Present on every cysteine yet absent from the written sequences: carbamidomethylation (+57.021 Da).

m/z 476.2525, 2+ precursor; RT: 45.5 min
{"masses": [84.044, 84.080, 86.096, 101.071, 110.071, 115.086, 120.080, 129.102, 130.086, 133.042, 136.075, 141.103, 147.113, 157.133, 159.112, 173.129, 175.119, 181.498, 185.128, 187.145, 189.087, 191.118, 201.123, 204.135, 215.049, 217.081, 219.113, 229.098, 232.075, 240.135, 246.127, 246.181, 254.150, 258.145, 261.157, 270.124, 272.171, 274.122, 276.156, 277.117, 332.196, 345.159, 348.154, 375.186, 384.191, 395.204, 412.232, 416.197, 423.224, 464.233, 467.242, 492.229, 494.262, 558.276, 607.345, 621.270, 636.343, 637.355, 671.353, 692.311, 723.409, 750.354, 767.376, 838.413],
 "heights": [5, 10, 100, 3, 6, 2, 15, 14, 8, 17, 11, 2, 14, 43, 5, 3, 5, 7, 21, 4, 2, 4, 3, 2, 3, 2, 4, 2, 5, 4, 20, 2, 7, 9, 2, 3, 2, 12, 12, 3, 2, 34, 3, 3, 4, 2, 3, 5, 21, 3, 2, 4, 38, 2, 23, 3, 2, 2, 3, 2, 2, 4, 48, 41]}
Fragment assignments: {"Imm-E-18": 84.044, "Imm-K-17": 84.080, "Imm-L/I": 86.096, "Imm-F": 120.080, "y1-18": 129.102, "y1-17": 130.086, "Imm-C(cam)": 133.042, "y1": 147.113, "a2": 157.133, "b2": 185.128, "int(AF-28)": 191.118, "int(AF)": 219.113, "int(AC)": 232.075, "int(CI-28)": 246.127, "y2-18": 258.145, "int(CI)": 274.122, "y2": 276.156, "int(FE)": 277.117, "int(IAF)": 332.196, "b3": 345.159, "int(AFE)": 348.154, "y6-18(2+)": 375.186, "y6(2+)": 384.191, "int(ACIA)": 416.197, "y3": 423.224, "int(CIAF)": 492.229, "y4": 494.262, "y5": 607.345, "y6-17": 750.354, "y6": 767.376, "y7": 838.413}
Proposed peptides:
1. LACIAFEK	0.99
Modified residues: only the fixed ones; Backbone bonds with an ion: 7 of 7; Protein match: Actin like protein ALP2a (ALP2A, A0A125YYA2); Residues: 159-166

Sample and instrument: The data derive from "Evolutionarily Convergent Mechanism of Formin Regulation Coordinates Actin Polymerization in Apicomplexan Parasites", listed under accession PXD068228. The sample is from Toxoplasma gondii ME49. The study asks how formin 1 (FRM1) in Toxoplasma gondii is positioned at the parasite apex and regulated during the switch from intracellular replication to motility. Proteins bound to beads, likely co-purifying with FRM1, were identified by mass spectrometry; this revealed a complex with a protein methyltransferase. Experimental condition: strain: ME49; extract: in-gel tryptic digest. The proteins underwent trypsin digestion. Instrument for these spectra: Orbitrap Eclipse.